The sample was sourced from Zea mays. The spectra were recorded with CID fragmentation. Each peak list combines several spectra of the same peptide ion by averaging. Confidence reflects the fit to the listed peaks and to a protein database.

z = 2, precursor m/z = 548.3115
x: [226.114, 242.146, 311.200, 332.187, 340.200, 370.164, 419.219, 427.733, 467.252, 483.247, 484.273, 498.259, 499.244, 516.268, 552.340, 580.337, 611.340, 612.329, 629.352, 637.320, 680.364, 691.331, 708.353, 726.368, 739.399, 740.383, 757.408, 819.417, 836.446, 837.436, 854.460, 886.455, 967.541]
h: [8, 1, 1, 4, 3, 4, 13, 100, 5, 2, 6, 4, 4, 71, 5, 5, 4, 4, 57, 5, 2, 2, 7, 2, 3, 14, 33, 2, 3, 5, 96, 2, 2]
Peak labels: {"y3 +NAK": 332.187, "y4 +S": 419.219, "y5 +P": 516.268, "y6 +L": 629.352, "y7 +Q": 757.408, "y8 +P": 854.460, "y8²⁺": 427.733, "y9 +L": 967.541, "y9²⁺": 484.273, "b3 +AGL": 242.146, "b5 +PQ": 467.252, "b6 +L": 580.337, "y5-H2O": 498.259, "y5-NH3": 499.244, "y6-H2O": 611.340, "y6-NH3": 612.329, "y7-H2O": 739.399, "y7-NH3": 740.383, "y8-H2O": 836.446, "y8-NH3": 837.436, "a6": 552.340, "int(PQ)": 226.114, "int(PSNA)": 370.164, "int(PQLPSN)": 637.320}
Leading candidate: AGLPQLPSNAK
Match confidence: 99%
Monoisotopic mass: 1094.6084 Da | Protein: Calcium sensing receptor, chloroplastic (B6TVL4) | Location: 242-252 | Protein's organism: Zea mays